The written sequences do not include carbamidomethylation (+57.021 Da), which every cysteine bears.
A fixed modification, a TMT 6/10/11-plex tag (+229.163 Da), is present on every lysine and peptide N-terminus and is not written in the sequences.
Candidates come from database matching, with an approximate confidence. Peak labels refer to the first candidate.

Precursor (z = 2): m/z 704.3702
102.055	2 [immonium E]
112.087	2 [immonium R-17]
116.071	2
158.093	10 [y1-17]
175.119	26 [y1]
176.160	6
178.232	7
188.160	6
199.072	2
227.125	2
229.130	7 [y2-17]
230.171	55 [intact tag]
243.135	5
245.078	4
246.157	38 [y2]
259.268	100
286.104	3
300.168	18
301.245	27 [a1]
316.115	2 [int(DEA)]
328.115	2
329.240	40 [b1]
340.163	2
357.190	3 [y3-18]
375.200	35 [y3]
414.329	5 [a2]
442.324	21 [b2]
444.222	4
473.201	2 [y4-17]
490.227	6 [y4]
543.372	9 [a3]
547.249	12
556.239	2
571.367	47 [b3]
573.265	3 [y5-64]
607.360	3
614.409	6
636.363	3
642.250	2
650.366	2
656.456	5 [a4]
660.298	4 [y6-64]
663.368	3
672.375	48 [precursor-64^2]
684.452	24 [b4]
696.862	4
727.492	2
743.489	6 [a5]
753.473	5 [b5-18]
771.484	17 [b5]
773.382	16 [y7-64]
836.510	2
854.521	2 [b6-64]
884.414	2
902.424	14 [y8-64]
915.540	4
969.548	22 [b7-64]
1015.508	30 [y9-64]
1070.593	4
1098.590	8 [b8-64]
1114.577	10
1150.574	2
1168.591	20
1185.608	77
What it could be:
1. VIELSM[Oxidation]DEAR - 0.99
Formula: C56[13C]4H103N14[15N]O21S
Monoisotopic mass: 1406.7278 Da
Precursor error: -1.4 ppm
Cleavages seen: 9 of 9
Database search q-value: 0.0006
Precursor neutral mass: 1406.726 Da
Residues whose order the peaks leave open: none

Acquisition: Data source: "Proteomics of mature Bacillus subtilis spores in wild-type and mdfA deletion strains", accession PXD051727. The analysed material came from Bacillus subtilis PY79. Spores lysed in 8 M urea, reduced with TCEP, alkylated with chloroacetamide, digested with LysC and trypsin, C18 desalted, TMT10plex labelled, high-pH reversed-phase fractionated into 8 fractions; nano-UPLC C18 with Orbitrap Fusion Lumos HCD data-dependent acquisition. Peptides were generated by digestion with trypsin.